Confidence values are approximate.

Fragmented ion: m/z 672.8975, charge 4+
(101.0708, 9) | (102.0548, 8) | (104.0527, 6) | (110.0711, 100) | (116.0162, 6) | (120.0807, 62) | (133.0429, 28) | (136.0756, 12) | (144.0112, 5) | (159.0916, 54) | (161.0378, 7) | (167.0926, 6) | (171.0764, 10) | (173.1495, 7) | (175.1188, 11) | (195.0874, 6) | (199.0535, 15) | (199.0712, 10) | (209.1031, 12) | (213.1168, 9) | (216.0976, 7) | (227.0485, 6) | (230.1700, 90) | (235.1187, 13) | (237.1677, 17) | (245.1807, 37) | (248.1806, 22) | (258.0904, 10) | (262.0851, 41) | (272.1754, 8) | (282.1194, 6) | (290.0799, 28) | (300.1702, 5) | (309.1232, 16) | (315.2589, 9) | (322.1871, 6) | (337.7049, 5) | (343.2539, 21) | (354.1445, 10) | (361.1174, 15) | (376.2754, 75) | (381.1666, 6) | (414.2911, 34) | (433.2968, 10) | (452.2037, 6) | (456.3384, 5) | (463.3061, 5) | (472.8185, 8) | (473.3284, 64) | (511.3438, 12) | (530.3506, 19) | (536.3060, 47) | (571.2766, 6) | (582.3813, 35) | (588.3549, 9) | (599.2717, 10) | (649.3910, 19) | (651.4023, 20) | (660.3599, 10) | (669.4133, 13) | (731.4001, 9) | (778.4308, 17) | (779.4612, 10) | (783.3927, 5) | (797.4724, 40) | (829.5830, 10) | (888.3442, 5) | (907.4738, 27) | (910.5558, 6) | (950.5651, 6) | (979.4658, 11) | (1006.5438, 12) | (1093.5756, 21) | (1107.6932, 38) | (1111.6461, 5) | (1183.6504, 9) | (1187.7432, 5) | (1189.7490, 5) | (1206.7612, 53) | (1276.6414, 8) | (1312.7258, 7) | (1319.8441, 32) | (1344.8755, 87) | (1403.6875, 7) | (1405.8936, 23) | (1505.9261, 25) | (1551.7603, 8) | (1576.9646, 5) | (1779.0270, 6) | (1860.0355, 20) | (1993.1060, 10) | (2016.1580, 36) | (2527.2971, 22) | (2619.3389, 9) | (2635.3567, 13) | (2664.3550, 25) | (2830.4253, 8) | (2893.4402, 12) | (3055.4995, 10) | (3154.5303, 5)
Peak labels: y1 +K[+229.1629] = 376.28; y2 +P = 473.33; y2++ = 237.17; y4++ +NK[+229.1629] = 472.82; y5 +Y = 1107.69; y6 +V = 1206.76; y7 +I = 1319.84; y8 +W = 1505.93; y9 +A = 1576.96; y11 +DS = 1779.03; b1 +[+229.1629]-I = 343.25; b2 +A = 414.29; b3 +P = 511.34; b4 +A = 582.38; b5 +S = 669.41; b6 +Q = 797.47; b7 +I = 910.56; b10 +DSA = 1183.65; b5-H2O = 651.40; b6-H2O = 779.46; a1 = 315.26; imm Q = 101.07; imm Y = 136.08; imm W = 159.09; intact tag = 230.17
Proposed peptide: [+229.1629]-IAPASQIDSAWIVYNK[+229.1629]PK[+229.1629]
Est. probability: 99%
Not ruled out: none close
Chemical formula: C117[13C]12H205N26[15N]3O32
Calculated mass: 2687.5619 Da
Precursor mass error: -0.4 ppm
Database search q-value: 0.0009
Protein match: Anaphase-promoting complex subunit 1 (ANAPC1, Q9H1A4)
Location: 1147-1164
Species: Homo sapiens
Measured neutral mass: 2687.561 Da

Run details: This one is from Homo sapiens. The sample: material: esophageal biopsy; multiplexed: Barrett's esophagus, paired adjacent normal and non-Barrett's control biopsies. The digest was prepared with trypsin. Instrument for these spectra: Q Exactive HF-X. Fragments with a clear isotope pattern were recalculated as singly charged ions.